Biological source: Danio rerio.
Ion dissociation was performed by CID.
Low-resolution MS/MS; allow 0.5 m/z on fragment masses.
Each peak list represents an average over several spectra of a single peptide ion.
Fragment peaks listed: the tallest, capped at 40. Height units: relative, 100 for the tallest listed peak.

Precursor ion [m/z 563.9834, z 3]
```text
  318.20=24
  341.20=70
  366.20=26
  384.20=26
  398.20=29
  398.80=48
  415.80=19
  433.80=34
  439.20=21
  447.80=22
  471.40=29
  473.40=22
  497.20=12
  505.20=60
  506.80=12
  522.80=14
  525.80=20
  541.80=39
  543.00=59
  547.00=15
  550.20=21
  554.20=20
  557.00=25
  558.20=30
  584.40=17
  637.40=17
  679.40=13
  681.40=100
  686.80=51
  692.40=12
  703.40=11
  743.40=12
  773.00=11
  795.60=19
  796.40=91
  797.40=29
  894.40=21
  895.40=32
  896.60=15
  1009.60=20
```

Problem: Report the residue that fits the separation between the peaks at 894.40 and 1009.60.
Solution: Taking the difference yields 115.20, in agreement with aspartate (D), residue mass 115.03.

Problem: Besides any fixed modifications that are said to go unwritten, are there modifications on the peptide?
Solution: Yes: oxidation on M1.

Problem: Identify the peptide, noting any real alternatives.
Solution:
* M[Oxidation]GLVHQLVDPLGPGLK (confidence 99%)

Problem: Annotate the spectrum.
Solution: 681.40 is y7 | 796.40 is y8 | 341.20 is y7^2 | 505.20 is b9^2 or y10^2 | 686.80 is y13^2 | 398.80 is y8^2 | 895.40 is y9 | 558.20 is precursor-18^3 | 471.40 is y5 | 398.20 is b7^2 | 797.40 is y8+i | 318.20 is b3 | 447.80 is b8^2 | 894.40 is b8 | 554.20 is b5 | 1009.60 is b9 | 637.40 is y12^2 | 584.40 is y6 | 896.60 is y9+i | 743.40 is y14^2

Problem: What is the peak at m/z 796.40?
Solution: Identity of m/z 796.40: y8 - the last 8 residues (DPLGPGLK), charge 1+.

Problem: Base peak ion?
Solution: The peak at m/z 681.40 belongs to y7, i.e. the last 7 residues (PLGPGLK), charge 1+.

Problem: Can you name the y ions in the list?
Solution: y5, y6, y7, y8, y9, y12, y13 and y14.

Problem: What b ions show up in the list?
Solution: b3, b5, b7, b8 and b9.